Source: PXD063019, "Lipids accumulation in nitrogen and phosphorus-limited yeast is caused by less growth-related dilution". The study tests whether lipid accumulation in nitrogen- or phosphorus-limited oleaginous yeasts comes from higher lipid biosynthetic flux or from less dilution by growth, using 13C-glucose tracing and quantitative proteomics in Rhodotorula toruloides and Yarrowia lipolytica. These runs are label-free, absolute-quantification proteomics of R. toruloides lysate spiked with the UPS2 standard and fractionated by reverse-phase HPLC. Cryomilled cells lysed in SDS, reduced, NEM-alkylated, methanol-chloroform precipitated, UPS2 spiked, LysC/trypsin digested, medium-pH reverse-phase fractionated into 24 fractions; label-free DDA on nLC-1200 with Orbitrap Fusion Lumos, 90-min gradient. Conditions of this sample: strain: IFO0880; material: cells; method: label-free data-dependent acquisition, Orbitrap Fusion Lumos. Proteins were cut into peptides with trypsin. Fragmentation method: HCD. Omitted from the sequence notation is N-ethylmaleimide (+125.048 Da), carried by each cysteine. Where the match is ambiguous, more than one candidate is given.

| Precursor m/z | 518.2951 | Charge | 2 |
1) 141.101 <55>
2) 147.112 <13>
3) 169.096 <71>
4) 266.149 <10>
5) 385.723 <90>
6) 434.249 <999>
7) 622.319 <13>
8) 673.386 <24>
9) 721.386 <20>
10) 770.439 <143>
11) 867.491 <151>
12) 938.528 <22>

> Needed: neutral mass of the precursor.
Take the m/z, subtract 1.00728, multiply what remains by 2, and you get 1034.576 Da.

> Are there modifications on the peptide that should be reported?
The answer is no.

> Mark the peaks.
147.112	y(1)
673.386	y(6)
770.439	y(7)
385.723	y(7)(2+)
867.491	y(8)
434.249	y(8)(2+)
938.528	y(9)
169.096	b(2)
266.149	b(3)
141.101	a(2)
622.319	PPAVEQ internal

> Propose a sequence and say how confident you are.
PAPPAVEQVK - 99%

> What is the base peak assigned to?
The peak at m/z 434.249 comes from y(8)(2+), that is, the last 8 residues (PPAVEQVK), charge 2+.

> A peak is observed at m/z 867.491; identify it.
It is y(8) at m/z 867.491: the last 8 residues (PPAVEQVK), charge 1+.